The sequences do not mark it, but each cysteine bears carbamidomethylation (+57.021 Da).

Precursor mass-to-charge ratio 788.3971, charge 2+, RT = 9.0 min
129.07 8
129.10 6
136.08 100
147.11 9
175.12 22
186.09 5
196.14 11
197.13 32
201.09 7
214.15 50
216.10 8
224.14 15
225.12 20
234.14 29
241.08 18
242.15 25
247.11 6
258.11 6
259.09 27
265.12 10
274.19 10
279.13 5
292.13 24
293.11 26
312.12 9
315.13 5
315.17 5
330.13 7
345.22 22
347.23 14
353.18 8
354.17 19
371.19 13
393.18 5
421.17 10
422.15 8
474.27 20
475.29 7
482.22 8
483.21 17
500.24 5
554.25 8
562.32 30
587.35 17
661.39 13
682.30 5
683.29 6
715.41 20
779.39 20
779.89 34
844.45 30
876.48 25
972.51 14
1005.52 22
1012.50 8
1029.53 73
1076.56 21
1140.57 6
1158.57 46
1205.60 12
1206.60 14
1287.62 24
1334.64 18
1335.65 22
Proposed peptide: QLEEAESQVSQLSK
Estimated probability: 99%
Theoretical neutral mass: 1574.7788 Da
Precursor error: +0.5 ppm
Intensity explained: 45%
Bond coverage: 11 of 13
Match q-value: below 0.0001
Precursor neutral mass: 1574.780 Da
Residues the ladder does not order: Q1-L2, S7-Q8
Matched peaks: [(147.11, "y1 +K"), (234.14, "y2 +S"), (347.23, "y3 +L"), (475.29, "y4 +Q"), (562.32, "y5 +S"), (661.39, "y6 +V"), (876.48, "y8 +SQ"), (1005.52, "y9 +E"), (1076.56, "y10 +A"), (1205.60, "y11 +E"), (1334.64, "y12 +E"), (242.15, "b2 +QL"), (371.19, "b3 +E"), (500.24, "b4 +E"), (129.10, "y1-H2O"), (224.14, "b2-H2O"), (225.12, "b2-NH3"), (353.18, "b3-H2O"), (354.17, "b3-NH3"), (482.22, "b4-H2O"), (483.21, "b4-NH3"), (554.25, "b5-NH3"), (682.30, "b6-H2O"), (683.29, "b6-NH3"), (214.15, "a2"), (779.39, "precursor-H2O++"), (312.12, "int. EEA-H2O"), (315.17, "int. SQV"), (330.13, "int. EEA"), (779.89, "precursor-H2O++ 13C"), (1206.60, "y11 13C"), (1335.65, "y12 13C")]

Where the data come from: The sample: material: dried whole insect powder. Proteins were subjected to digestion with trypsin. These spectra were measured on Q Exactive HF.